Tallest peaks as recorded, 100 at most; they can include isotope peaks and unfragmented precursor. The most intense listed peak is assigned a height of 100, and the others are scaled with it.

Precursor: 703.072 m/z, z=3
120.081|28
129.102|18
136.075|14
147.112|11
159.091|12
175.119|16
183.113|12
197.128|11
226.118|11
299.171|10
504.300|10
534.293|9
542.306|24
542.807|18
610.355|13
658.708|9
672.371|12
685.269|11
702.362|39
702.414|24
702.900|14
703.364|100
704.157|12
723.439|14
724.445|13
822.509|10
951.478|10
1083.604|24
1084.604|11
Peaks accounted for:
147.112 y1 +K
1083.604 y10
542.306 y10++
197.128 b2 +VP
610.355 b7
723.439 b8 +I
822.509 b9 +V
129.102 y1-H2O
542.807 y10++ isotope
1084.604 y10 isotope
Suggested sequence: VPVAGSVIVTTPQDLALLDAK
Confidence: fairly confident
Modifications: none | Chemical formula: C95H163N23O30 | Explained intensity: 30% | Backbone bonds with an ion: 6 of 20 | Order taken from the database: V1-P2, V3-V7, P12-A20

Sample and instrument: Digestion protease: trypsin. Mass spectrometer: Orbitrap Astral.